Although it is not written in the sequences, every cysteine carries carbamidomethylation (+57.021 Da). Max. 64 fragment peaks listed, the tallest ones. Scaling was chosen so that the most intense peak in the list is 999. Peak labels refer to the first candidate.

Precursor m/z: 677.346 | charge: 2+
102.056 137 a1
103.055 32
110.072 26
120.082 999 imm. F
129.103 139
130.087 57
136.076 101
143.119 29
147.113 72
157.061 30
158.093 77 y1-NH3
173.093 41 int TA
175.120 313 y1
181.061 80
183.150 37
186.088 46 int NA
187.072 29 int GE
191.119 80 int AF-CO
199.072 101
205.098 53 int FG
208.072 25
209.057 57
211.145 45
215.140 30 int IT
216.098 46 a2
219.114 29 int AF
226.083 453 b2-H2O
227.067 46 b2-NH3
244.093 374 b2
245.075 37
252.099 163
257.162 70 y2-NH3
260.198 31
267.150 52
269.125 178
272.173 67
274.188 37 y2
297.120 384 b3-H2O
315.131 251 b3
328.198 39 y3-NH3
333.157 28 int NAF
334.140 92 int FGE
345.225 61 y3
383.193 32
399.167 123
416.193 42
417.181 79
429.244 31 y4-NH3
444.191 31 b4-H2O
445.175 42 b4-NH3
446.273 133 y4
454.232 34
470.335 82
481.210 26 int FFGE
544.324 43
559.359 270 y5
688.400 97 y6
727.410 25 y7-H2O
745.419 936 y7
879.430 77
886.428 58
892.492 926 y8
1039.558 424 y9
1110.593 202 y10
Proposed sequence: ENAFFGEITAVR - 99%
Calculated monoisotopic mass: 1352.6725 Da | Explained intensity: 78% | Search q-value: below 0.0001 | Order not shown by the fragments: E1-N2

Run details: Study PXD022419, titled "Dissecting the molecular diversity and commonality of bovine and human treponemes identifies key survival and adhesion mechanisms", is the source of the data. Recorded for this sample: material: cell pellet. The peptides result from digestion with trypsin. Measured on Q Exactive.